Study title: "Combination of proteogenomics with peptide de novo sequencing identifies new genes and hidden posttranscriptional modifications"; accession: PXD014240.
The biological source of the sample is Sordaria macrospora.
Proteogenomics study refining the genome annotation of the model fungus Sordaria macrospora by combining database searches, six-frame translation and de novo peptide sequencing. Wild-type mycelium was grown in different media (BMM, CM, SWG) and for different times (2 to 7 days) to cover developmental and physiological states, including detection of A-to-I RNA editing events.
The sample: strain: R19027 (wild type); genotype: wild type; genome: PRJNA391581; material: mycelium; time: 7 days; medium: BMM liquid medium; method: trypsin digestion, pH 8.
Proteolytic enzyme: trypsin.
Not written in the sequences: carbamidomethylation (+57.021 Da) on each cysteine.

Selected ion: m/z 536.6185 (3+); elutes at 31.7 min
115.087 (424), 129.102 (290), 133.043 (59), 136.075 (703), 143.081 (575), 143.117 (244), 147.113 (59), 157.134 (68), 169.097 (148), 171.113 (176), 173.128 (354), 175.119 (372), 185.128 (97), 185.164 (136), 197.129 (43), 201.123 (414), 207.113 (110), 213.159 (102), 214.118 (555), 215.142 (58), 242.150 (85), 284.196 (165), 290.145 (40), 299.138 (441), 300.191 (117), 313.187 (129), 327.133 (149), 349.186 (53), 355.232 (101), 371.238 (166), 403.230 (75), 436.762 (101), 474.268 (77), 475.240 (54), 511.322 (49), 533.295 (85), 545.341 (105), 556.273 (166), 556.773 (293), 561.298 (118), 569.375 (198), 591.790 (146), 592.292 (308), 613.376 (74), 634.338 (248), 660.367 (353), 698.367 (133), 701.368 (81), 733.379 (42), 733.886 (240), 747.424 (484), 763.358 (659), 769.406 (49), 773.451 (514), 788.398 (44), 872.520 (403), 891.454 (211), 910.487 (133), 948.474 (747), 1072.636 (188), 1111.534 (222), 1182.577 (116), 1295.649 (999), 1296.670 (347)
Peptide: AAAVLAYGKDSSALDR (99%)
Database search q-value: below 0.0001; Protein: Aspartate aminotransferase (SMACR_08142, A0A8S8ZH96); Taxon: Sordaria macrospora; Order not fixed by the main ion series: D10-S11
Peak identities:
115.087 424 a2
129.102 290 ?
133.043 59 ?
136.075 703 imm. Y
143.081 575 b2
143.117 244 int(AV-CO)
147.113 59 ?
157.134 68 int(LA-CO)
169.097 148 ?
171.113 176 int(AV)
173.128 354 ?
175.119 372 y1
185.128 97 int(LA)
185.164 136 int(VL-CO)
197.129 43 ?
201.123 414 ?
207.113 110 ?
213.159 102 int(VL)
214.118 555 b3
215.142 58 ?
242.150 85 int(AAV)
284.196 165 int(AVL)
290.145 40 y2
299.138 441 ?
300.191 117 ?
313.187 129 b4
327.133 149 ?
349.186 53 int(YGK)
355.232 101 int(AAVL)
371.238 166 ?
403.230 75 y3
436.762 101 ?
474.268 77 y4
475.240 54 ?
511.322 49 ?
533.295 85 ?
545.341 105 ?
556.273 166 y10 2+
556.773 293 ?
561.298 118 y5
569.375 198 ?
591.790 146 y11 2+
592.292 308 ?
613.376 74 ?
634.338 248 ?
660.367 353 b7
698.367 133 ?
701.368 81 ?
733.379 42 y14 2+
733.886 240 ?
747.424 484 ?
763.358 659 y7
769.406 49 ?
773.451 514 ?
788.398 44 ?
872.520 403 ?
891.454 211 y8
910.487 133 ?
948.474 747 y9
1072.636 188 ?
1111.534 222 y10
1182.577 116 y11
1295.649 999 y12
1296.670 347 ?